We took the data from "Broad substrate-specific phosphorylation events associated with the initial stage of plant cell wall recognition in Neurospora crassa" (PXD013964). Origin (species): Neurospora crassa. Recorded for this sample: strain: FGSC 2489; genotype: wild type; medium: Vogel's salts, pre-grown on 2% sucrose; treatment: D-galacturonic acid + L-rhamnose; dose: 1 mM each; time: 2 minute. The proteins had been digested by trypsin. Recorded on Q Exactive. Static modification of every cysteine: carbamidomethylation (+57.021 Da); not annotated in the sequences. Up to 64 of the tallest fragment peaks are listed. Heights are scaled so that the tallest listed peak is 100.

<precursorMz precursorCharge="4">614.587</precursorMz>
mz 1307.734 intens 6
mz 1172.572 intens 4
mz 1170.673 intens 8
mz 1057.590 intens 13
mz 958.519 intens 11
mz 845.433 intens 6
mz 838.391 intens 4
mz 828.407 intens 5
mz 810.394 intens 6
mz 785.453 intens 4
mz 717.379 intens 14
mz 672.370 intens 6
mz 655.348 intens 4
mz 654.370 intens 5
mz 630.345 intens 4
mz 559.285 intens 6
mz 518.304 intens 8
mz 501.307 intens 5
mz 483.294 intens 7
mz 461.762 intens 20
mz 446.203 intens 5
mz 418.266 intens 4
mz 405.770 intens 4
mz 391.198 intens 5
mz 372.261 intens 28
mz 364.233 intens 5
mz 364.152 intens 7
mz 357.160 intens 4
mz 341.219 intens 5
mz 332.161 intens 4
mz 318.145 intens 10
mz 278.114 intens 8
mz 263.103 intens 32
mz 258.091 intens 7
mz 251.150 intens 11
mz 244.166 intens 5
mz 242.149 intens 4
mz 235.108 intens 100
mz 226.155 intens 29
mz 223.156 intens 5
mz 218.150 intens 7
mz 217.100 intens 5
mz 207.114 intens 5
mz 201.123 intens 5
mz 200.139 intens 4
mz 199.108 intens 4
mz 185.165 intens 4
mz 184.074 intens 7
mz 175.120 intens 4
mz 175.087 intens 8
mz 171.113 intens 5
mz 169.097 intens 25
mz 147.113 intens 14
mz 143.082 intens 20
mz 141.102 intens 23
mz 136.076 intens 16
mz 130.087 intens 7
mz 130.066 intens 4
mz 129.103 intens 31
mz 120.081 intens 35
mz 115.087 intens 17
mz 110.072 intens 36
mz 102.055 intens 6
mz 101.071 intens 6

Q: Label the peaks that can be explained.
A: 147.113 [y_1]; 372.261 [y_3]; 501.307 [y_4]; 630.345 [y_5]; 717.379 [y_6]; 845.433 [y_7]; 958.519 [y_8]; 1057.590 [y_9]; 1170.673 [y_10]; 1307.734 [y_11]; 654.370 [y_11++]; 263.103 [b_2]; 364.152 [b_3]; 129.103 [y_1-H2O]; 130.087 [y_1-NH3]; 483.294 [y_4-H2O]; 242.149 [y_4-H2O++]; 828.407 [y_7-NH3]; 235.108 [a_2]; 141.102 [int PA-CO]; 169.097 [int PA]; 171.113 [int TP-CO]; 199.108 [int TP]; 223.156 [int IH-CO]; 226.155 [int PK]; 251.150 [int IH]; 278.114 [int YN]; 332.161 [int PAY]; 341.219 [int NLL]; 364.233 [int LIH]; 391.198 [int YNL]; 446.203 [int PAYN]; 559.285 [int PAYNL]; 672.370 [int PAYNLL]; 101.071 [immonium Q]; 102.055 [immonium E]; 110.072 [immonium H]; 120.081 [immonium F]; 136.076 [immonium Y]

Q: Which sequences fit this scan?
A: DFTPAYNLLIHLVLQSEEPKK, confident, 99%

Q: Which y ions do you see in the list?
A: y1, y3, y4, y5, y6, y7, y8, y9, y10 and y11.

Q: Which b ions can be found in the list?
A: b2 and b3.

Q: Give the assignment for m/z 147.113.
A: At m/z 147.113: y_1, corresponding to the last residue (K), charge 1+.